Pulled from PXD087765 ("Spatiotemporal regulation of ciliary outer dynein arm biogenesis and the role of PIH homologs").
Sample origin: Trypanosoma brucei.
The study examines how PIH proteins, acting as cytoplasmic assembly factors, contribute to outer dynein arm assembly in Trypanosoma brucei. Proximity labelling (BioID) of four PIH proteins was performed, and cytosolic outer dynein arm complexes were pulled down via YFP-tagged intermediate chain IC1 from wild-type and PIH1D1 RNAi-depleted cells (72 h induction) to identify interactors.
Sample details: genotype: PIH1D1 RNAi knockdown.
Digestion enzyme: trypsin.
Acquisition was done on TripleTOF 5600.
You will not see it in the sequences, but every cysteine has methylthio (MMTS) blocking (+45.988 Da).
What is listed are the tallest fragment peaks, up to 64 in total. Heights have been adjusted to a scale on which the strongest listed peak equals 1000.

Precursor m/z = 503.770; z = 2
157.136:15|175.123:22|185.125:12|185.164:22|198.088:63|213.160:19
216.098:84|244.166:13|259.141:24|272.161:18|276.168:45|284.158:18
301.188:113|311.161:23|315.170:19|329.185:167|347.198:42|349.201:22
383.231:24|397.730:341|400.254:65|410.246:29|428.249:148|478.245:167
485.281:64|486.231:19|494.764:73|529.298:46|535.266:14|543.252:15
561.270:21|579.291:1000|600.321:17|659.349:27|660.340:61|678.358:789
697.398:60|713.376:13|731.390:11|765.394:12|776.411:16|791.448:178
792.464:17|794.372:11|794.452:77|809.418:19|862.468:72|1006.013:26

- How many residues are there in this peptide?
  It contains 10 residues.

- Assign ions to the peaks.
  int AL-CO 157.136, y1 175.123, int AL 185.125, int LV-CO 185.164, b3-H2O 198.088, int LV 213.160, b3 216.098, y2-NH3 259.141, int SAL 272.161, y2 276.168, a4 301.188, b4 329.185, y3 347.198, a5 400.254, b5-H2O 410.246, b5 428.249, y4 478.245, prec-H2O++ 494.764, b6 529.298, y5-H2O 561.270, y5 579.291, b7 660.340, y6 678.358, b8-H2O 713.376, b8 731.390, y7 791.448, y7 isotope 792.464, y8 862.468

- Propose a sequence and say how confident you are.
  GSALVTMATR
Match confidence: high

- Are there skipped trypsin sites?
  No missed sites.